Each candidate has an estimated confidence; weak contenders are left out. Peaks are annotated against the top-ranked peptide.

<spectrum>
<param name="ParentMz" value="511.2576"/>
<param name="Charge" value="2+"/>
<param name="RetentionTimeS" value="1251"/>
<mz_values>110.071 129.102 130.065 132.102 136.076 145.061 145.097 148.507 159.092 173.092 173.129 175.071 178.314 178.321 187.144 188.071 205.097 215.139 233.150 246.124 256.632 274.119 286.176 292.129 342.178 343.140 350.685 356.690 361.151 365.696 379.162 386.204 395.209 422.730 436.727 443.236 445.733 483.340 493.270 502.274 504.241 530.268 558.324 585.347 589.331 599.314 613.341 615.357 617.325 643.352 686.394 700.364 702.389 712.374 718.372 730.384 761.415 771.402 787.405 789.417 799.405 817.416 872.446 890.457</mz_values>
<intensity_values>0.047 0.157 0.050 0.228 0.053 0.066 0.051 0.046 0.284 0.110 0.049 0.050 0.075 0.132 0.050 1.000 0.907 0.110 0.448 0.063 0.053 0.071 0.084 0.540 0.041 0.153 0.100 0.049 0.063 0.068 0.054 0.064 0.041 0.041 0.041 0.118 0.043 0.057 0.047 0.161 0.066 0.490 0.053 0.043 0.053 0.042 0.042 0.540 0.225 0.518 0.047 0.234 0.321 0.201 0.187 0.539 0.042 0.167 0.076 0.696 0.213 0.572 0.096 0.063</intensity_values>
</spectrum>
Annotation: y1+ 205.097, a8+ 789.417, b8+ 817.416, y2+ 292.129, a6+ 615.357, b7+ 730.384, b6+ 643.352, b5+ 530.268, a7+ 702.389, Imm-W 159.092, b8-H2O+ 799.405, b7-H2O+ 712.374, a5+ 502.274, b4+ 443.236, y2-H2O+ 274.119, b7++ 365.696, y3-H2O+ 361.151, y3+ 379.162, b5-H2O++ 256.632, internal-SS 175.071, b7-H2O++ 356.690
Suggested sequence: RASQSISSW
Reliability: confident
Error: +1.8 ppm | Share of listed intensity explained: 57% | Cleavages seen: 5 of 8 | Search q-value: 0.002 | Protein: Immunoglobulin kappa variable 1-5 (IGKV1-5, P01602) | Location: 46-54 | Neutral mass: 1020.501 Da | Order not fixed by the main ion series: R1-Q4

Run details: organism=Homo sapiens. The sample: method: Orbitrap Fusion Lumos, chymotrypsin digest, EThcD. Enzyme: chymotrypsin. Fragmentation technique: HCD.